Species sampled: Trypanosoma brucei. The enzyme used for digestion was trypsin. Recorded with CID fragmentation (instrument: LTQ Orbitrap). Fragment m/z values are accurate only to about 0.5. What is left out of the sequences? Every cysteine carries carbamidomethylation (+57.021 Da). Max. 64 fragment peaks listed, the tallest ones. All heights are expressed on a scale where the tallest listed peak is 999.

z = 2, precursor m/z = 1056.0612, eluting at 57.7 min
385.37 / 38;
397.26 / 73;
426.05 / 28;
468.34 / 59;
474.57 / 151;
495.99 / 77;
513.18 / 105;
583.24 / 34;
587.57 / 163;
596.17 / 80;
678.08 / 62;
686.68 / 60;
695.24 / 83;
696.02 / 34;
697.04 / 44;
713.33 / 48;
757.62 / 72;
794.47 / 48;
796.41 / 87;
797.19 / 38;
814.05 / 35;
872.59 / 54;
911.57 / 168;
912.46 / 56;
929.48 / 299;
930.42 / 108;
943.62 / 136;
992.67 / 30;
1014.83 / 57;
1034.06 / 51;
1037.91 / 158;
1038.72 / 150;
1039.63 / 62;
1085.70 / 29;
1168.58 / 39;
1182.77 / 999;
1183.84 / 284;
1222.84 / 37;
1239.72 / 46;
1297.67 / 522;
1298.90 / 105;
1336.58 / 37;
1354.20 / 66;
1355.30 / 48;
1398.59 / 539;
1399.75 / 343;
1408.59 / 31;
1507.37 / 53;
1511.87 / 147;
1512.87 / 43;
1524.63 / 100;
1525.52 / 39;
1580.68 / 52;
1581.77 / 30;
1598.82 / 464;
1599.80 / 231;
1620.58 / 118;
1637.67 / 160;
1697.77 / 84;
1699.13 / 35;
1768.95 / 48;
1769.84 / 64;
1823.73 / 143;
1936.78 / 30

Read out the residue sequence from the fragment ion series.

The precursor, m/z 1056.0612 with charge state 2+, has neutral mass 2110.108 Da.

For the y series, read from the C-terminus and start from water plus a proton (19.018):
y 587.57: +568.55 = residues not identified by this step
y 757.62: +170.05 = possibly A + V, or G + L/I (order not shown)
y 872.59: +114.97 = D
y 943.62: +71.03 = A
y 1085.70: +142.08 = a gap consistent with A + A
y 1182.77: +97.07 = P
y 1297.67: +114.90 = D
y 1398.59: +100.92 = T
y 1511.87: +113.28 = L/I
y 1598.82: +86.95 = S
y 1697.77: +98.95 = V
y 1768.95: +71.18 = A
Step from the last y ion to MH+: 342.17 = possibly R + W (order not shown)

b series | from N-terminus | start H+ (1.007):
b 513.18: +512.17 = residues not identified by this step
b 713.33: +200.15 = possibly A + E, or L/I + S, or T + V (order not shown)
b 929.48: +216.15 = possibly D + T, or E + S (order not shown)
b 1168.58: +239.10 = residues not identified by this step
b 1239.72: +71.14 = A
b 1524.63: +284.91 = possibly E + R, or V + W (order not shown)
b 1637.67: +113.04 = L/I
b 1823.73: +186.06 = W
b 1936.78: +113.05 = L/I
(MH+ - H2O) less the final b ion: 156.32 = R

Result: [342.17]AVSLTDP[142.08]AD[170.05]LWLR, incomplete where a mass is shown. L = Leu or Ile.

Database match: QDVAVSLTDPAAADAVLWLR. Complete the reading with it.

QDV weighs 342.154, for the gap of 342.17.
AA weighs 142.074, for the gap of 142.08.
AV weighs 170.106, for the gap of 170.05.
Peptide mass: 2110.106 Da (calculated).

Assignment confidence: 99%
Peak labels:
y4	587.57
y6	757.62
y7	872.59
y8	943.62
y10	1085.70
y11	1182.77
y12	1297.67
y13	1398.59
y14	1511.87
y15	1598.82
y16	1697.77
y17	1768.95
b5	513.18
b7	713.33
b9	929.48
b12	1168.58
b13	1239.72
b16	1524.63
b17	1637.67
b18	1823.73
b19	1936.78
y15-H2O	1580.68
b4-NH3	397.26
b6-NH3	583.24
b7-H2O	695.24
b8-H2O	796.41
b9-H2O	911.57
b14-H2O	1336.58
b15-NH3	1408.59
b9 M+1	930.42
y11 M+1	1183.84
y13 M+1	1399.75
y14 M+1	1512.87
b16 M+1	1525.52
y15 M+1	1599.80
y17 M+1	1769.84